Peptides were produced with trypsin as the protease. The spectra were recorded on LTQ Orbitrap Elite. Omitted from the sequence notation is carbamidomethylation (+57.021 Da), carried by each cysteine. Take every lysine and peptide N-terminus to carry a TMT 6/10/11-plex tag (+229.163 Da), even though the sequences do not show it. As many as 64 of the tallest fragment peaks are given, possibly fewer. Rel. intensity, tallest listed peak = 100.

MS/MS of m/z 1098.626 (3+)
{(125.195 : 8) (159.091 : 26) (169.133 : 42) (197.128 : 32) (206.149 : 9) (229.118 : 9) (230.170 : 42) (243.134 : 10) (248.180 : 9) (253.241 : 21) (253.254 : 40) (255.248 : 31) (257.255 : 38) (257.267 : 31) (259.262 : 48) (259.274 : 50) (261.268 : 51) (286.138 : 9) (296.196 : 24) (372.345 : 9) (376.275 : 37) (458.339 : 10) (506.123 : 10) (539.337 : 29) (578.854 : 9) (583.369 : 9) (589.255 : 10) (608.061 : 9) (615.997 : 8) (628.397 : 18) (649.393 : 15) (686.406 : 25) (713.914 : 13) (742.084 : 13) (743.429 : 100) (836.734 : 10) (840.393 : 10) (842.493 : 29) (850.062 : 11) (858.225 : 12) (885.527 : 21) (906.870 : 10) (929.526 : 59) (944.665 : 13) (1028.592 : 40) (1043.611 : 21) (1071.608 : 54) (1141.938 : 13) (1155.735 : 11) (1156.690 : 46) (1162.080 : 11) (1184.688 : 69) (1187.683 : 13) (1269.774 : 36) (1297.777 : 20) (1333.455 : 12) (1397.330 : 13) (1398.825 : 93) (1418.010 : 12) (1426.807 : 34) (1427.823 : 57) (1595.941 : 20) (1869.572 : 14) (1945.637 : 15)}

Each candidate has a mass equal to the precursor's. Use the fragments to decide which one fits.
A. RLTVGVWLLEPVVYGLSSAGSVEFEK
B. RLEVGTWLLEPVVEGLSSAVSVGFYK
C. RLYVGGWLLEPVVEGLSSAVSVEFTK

Best fit: B

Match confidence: 99%
Ions assigned: W immonium 159.09, whole tag 230.17, EVG internal 286.14, PVV internal 296.20, y(1) 376.28, y(2) 539.34, b(3) 628.40, b(9)^2+ 649.39, y(3) 686.41, b(10)^2+ 713.91, y(4) 743.43, y(5) 842.49, b(6) 885.53, y(6) 929.53, y(7) 1028.59, a(7) 1043.61, b(7) 1071.61, b(8) 1184.69, b(9) 1297.78, a(10) 1398.83, b(10) 1426.81, b(10) isotope 1427.82